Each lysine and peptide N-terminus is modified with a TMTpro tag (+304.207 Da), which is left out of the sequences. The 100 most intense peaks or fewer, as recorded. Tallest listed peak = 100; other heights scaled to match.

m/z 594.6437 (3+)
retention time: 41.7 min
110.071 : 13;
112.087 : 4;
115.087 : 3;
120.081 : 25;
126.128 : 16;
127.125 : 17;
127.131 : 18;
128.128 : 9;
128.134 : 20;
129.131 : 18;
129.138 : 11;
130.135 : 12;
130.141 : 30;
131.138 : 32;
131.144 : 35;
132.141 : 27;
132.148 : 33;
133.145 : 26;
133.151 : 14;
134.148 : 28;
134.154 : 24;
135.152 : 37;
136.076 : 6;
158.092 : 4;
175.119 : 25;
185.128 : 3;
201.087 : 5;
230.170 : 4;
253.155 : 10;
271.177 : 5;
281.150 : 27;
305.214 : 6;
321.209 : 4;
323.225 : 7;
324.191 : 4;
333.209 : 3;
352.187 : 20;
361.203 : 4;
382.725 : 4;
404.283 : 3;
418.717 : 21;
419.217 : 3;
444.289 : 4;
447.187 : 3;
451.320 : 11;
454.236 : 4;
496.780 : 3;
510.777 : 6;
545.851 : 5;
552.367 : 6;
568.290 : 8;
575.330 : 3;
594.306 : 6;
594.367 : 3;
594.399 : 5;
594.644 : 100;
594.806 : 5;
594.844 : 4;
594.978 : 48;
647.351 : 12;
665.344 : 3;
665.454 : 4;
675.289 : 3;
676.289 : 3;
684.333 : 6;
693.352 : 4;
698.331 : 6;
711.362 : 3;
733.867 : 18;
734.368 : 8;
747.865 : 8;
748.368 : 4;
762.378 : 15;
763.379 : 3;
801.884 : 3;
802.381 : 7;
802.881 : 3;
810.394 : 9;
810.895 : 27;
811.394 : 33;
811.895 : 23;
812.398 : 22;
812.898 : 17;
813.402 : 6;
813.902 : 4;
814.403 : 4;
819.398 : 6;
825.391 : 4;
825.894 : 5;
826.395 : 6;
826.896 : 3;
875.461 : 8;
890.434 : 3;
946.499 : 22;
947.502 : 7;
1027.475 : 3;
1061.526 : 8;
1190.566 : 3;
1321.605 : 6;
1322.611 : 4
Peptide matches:
#1 RMEDALDN(-nh3)YVIR, probability 0.75
Ion assignments:
594.644 parent+++
594.978 parent+++ 13C
135.152 reporter ion
131.144 reporter ion
132.148 reporter ion
131.138 reporter ion
130.141 reporter ion
134.148 reporter ion
132.141 reporter ion
133.145 reporter ion
175.119 y1+
134.154 reporter ion
946.499 y8+
418.717 b4++
128.134 reporter ion
129.131 reporter ion
127.131 reporter ion
127.125 reporter ion
126.128 reporter ion
762.378 y6+
133.151 reporter ion
130.135 reporter ion
647.351 y5+
129.138 reporter ion
128.128 reporter ion
1061.526 y9+
747.865 b10++
875.461 y7+
568.290 b7++
947.502 y8+ 13C
1321.605 y11+
510.777 b6++
819.398 b4-NH3+
136.076 Y immonium
698.331 b9++
305.214 tag ion
271.177 y2-NH3+
454.236 b5++
158.092 y1-NH3+
748.368 b10++ 13C
112.087 R-NH3 immonium
1322.611 y11+ 13C
361.203 b3++
890.434 b5-NH3+
575.330 b2-NH3+
763.379 y6+ 13C
1190.566 y10+
419.217 b4++ 13C

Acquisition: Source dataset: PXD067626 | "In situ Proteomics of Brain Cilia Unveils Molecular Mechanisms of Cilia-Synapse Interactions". Taxonomy: Mus musculus. The proteins had been digested by trypsin. Fragmentation technique: HCD.